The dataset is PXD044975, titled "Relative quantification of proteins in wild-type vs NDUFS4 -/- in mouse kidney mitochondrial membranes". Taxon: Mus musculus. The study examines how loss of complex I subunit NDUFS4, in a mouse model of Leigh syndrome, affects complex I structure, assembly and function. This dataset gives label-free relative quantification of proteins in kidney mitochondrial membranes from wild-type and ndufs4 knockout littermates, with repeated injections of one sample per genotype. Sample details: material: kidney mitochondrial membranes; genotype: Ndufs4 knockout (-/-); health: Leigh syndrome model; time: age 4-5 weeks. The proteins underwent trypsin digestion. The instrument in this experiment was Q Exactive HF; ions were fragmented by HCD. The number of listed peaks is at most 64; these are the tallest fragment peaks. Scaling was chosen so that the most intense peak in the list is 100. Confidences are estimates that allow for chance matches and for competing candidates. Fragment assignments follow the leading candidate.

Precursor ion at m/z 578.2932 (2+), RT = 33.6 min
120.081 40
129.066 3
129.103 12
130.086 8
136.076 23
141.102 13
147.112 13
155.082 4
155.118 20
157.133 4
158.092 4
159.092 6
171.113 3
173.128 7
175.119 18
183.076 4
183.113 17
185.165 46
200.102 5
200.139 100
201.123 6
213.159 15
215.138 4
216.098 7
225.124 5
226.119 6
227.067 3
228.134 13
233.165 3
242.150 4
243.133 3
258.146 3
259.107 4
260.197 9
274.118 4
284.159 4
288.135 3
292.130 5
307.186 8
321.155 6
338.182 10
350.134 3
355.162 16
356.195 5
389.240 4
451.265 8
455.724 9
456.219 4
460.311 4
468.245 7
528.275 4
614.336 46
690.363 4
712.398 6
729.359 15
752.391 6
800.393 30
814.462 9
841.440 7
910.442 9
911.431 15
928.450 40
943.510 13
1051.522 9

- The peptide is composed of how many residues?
  9 residues long.

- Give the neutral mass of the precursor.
  Taking the proton mass 1.00728 off the m/z and then multiplying by 2 gives 1154.572 Da.

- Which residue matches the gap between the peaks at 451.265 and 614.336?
  Delta = 163.071; match: tyrosine (Y) (residue mass 163.063).

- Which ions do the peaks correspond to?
  y1 +R = 175.12 | y2 +Y = 338.18 | y3 +L = 451.27 | y4 +Y = 614.34 | y5 +D = 729.36 | y6 +A = 800.39 | y7 +Q = 928.45 | b2 +NI = 228.13 | b3 +Q = 356.20 | y1-NH3 = 158.09 | y2-NH3 = 321.16 | y7-H2O = 910.44 | y7-NH3 = 911.43 | y7-H2O++ = 455.72 | y7-NH3++ = 456.22 | a2 = 200.14 | QA internal = 200.10 | IQ internal = 242.15 | ADY internal = 350.13 | imm(Y) = 136.08

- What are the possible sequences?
  1. NIQADYLYR, probability 99%

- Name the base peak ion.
  The ion a2 accounts for m/z 200.139: the first 2 residues (NI), charge 1+, minus CO.

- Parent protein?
  NADH dehydrogenase [ubiquinone] iron-sulfur protein 8, mitochondrial (Ndufs8, Q8K3J1), residues 204 to 212.